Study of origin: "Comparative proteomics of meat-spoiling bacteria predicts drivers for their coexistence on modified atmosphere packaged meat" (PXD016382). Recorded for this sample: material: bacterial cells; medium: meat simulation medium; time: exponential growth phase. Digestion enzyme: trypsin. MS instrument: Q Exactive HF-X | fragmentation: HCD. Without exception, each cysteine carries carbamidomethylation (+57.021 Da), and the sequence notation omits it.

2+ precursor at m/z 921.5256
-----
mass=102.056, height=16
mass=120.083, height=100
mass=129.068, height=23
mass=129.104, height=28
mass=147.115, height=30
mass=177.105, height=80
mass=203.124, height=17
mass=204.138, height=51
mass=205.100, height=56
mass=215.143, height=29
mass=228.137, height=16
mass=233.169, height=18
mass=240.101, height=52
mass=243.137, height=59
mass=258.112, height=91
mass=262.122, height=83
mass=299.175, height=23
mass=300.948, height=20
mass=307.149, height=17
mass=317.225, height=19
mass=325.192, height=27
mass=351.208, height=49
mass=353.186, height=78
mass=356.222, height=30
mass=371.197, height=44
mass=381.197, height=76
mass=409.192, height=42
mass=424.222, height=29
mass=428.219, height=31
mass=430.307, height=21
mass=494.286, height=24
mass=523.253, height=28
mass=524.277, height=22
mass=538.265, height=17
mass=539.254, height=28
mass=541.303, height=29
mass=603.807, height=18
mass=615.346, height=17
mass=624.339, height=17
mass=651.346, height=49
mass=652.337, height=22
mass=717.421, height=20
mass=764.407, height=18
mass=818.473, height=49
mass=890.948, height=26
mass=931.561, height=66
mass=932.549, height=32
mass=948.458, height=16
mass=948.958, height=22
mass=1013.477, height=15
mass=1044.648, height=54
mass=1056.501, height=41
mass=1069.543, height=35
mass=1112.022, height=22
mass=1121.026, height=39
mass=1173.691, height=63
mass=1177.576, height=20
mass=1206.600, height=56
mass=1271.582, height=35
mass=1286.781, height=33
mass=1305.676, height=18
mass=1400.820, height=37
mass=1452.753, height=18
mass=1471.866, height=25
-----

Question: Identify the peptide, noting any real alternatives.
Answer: EQLANLEIITSAELIGK, probability 99%

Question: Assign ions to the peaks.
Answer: a1 (102.056), y1-H2O (129.104), y1 (147.115), y2 (204.138), b2-H2O (240.101), b2 (258.112), int(LAN) (299.175), y3 (317.225), b3-H2O (353.186), int(LEI) (356.222), b3 (371.197), b4-H2O (424.222), int(ANLE) (428.219), y4 (430.307), b5-H2O (538.265), b5-NH3 (539.254), b6-NH3 (652.337), y7 (717.421), y8 (818.473), y9 (931.561), y10 (1044.648), y11 (1173.691), y12 (1286.781), y13 (1400.820), y14 (1471.866)
Apparently also in the isolation window: GFGFIESEDGGDVFVHFSAIQGDGFK, 3+, precursor 921.45. Ions: b2 (205.100), b3 (262.122), y3 (351.208), b4 (409.192), y7 (764.407), y10 (1069.543), y11 (1206.600), y12 (1305.676), y13 (1452.753)